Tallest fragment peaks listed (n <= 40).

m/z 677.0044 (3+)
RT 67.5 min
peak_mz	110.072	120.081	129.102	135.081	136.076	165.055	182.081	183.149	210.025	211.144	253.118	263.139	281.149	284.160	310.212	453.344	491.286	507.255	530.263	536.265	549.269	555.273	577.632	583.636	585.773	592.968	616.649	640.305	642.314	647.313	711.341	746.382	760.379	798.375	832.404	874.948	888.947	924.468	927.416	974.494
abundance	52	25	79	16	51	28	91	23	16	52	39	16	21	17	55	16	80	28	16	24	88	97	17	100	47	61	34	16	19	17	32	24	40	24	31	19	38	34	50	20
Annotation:
mz,ion
182.081,y1 +Y
253.118,y2 +A
647.313,y6
746.382,y7 +V
974.494,y9 +DI
640.305,b6
711.341,b7 +A
798.375,b8 +S
927.416,b9 +E
585.773,b11^2 +KD
642.314,b12^2 +I
760.379,b14^2 +VH
832.404,b16^2 +SG
888.947,b17^2 +L
924.468,b18^2 +A
110.072,imm H
136.076,imm Y
Matches:
* (-17.03)-QDRISGASEKDIVHSGLAY	0.99
Chemical formula: C87H137N25O31
Calculated mass: 2027.9912 Da
Explained intensity: 40%
Bonds covered: 12 of 18
Source protein: Glutamate dehydrogenase 1, mitochondrial (GLUD1, P00367)
Neutral mass: 2027.991 Da

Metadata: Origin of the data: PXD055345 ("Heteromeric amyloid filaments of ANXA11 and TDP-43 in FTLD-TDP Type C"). The analysed material came from Homo sapiens. Recorded for this sample: material: prefrontal cortex, sarkosyl-insoluble filament extract; clinical group: FTLD-TDP type C; extract: sarkosyl-insoluble, chymotrypsin digest; fraction: 3. The sample was digested using chymotrypsin. How were the spectra acquired? On Q Exactive Plus, using HCD.